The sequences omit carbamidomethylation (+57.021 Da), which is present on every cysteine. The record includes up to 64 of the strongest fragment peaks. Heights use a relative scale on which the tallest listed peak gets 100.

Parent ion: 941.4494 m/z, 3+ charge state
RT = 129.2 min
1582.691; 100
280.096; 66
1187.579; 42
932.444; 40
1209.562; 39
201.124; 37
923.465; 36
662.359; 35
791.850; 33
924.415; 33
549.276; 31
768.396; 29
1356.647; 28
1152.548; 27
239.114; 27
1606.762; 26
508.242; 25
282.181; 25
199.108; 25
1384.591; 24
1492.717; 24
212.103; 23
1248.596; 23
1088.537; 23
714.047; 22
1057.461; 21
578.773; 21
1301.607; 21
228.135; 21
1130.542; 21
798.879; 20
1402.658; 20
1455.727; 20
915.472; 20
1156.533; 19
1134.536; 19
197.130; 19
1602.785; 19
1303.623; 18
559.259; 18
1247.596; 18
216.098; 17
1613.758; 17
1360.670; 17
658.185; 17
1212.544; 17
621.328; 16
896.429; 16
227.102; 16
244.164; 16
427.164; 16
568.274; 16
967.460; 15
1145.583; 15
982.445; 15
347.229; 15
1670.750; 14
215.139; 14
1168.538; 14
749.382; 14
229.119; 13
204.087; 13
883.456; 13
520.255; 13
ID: unidentified
Neutral mass: 2821.326 Da

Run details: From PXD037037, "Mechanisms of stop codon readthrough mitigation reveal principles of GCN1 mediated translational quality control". Organisms in this study: Caenorhabditis elegans and Homo sapiens. The sample was digested using trypsin. Data were collected with HCD fragmentation on Q Exactive HF.